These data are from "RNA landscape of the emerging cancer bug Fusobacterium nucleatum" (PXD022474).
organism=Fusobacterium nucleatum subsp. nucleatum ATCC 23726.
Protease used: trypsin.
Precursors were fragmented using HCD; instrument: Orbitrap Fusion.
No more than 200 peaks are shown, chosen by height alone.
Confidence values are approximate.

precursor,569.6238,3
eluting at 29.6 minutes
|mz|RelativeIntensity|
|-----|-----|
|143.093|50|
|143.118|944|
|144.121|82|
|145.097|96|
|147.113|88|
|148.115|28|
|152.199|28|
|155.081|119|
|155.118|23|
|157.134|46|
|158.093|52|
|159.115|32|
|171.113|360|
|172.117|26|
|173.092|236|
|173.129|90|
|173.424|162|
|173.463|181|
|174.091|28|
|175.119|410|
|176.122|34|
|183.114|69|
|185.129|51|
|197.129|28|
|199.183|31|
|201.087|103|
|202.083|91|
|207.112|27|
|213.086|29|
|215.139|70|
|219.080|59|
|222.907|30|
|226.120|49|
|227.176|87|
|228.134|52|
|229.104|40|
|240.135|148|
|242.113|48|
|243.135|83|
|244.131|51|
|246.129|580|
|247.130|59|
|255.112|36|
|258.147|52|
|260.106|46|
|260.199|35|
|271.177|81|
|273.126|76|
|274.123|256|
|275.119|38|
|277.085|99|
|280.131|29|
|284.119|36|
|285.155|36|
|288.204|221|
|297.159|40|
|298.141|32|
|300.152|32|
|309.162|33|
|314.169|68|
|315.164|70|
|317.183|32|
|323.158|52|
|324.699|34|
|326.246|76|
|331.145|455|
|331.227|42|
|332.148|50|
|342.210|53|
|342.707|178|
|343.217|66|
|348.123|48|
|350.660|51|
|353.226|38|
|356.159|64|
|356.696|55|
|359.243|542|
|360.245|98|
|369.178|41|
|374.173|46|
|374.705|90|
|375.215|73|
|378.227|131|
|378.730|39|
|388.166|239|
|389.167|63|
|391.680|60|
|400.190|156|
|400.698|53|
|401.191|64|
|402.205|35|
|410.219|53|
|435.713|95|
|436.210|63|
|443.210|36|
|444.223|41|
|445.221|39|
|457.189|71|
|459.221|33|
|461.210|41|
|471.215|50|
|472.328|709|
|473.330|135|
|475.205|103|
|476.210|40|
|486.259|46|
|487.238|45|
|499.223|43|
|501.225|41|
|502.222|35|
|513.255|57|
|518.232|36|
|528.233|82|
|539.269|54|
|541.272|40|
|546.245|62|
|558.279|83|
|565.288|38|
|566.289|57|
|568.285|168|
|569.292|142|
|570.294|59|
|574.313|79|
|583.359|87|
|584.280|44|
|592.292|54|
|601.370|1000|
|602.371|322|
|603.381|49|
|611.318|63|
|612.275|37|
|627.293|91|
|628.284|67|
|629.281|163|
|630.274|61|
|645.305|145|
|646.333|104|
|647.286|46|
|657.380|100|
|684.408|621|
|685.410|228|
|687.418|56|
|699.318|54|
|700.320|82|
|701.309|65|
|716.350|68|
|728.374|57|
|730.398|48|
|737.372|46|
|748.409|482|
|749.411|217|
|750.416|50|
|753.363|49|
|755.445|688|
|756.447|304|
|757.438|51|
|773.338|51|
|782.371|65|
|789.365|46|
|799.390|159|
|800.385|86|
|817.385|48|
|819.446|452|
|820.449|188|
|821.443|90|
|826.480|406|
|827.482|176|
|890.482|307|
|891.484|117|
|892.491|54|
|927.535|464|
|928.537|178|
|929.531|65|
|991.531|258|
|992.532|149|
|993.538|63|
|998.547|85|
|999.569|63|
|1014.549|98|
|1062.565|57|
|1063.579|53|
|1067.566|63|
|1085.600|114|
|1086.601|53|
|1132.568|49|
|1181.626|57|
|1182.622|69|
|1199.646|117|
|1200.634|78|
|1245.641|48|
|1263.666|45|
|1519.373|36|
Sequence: AVC(+57.02)LNSATAAM(+15.99)ELALR
Posterior probability: 0.99
Could also be: none close
Theoretical neutral mass: 1705.8491 Da
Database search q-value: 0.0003
Organism: Fusobacterium nucleatum
Measured neutral mass: 1705.850 Da
Residues whose order the peaks leave open: A1-V2
Matched peaks:
601.37 → y5
143.12 → a2
472.33 → y4
755.45 → y7-CH4SO
684.41 → y6-CH4SO
246.13 → int C(+57.02)L-CO
359.24 → y3
748.41 → y6
927.54 → y9-CH4SO
331.15 → b3
819.45 → y7
175.12 → y1
826.48 → y8-CH4SO
171.11 → b2
602.37 → y5 13C
890.48 → y8
756.45 → y7-CH4SO 13C
991.53 → y9
274.12 → int C(+57.02)L
388.17 → int C(+57.02)LN
173.09 → int AT
685.41 → y6-CH4SO 13C
288.20 → y2
749.41 → y6 13C
820.45 → y7 13C
342.71 → y6-CH4SO^2+
928.54 → y9-CH4SO 13C
827.48 → y8-CH4SO 13C
799.39 → b8-H2O
992.53 → y9 13C
645.31 → b6
473.33 → y4 13C
155.08 → int AT-H2O
1199.65 → y12-CH4SO
891.48 → y8 13C
1085.60 → y11-CH4SO
277.09 → int M(+15.99)E
360.25 → y3 13C
145.10 → int AT-CO
627.29 → b6-H2O
202.08 → int NS
374.71 → y6^2+
583.36 → y5-H2O
243.14 → int EL
558.28 → b5
144.12 → a2 13C
271.18 → y2-NH3
215.14 → int EL-CO
716.35 → b7
628.28 → b6-NH3
389.17 → int C(+57.02)LN 13C
993.54 → y9 13C2
219.08 → int AM(+15.99)
247.13 → int C(+57.02)L-CO 13C
1062.57 → y10
699.32 → b7-NH3
892.49 → y8 13C2
1086.60 → y11-CH4SO 13C
342.21 → y3-NH3
228.13 → int LN
158.09 → y1-NH3
244.13 → int ATA
185.13 → int LA
750.42 → y6 13C2
332.15 → b3 13C
1132.57 → y11-NH3
226.12 → int ATA-H2O
1245.64 → y12-H2O
817.39 → b8
348.12 → int AM(+15.99)E
730.40 → y6-H2O
157.13 → int LA-CO
260.11 → int VC(+57.02)
487.24 → int VC(+57.02)LN
461.21 → int AM(+15.99)EL
444.22 → b4
176.12 → y1 13C
172.12 → b2 13C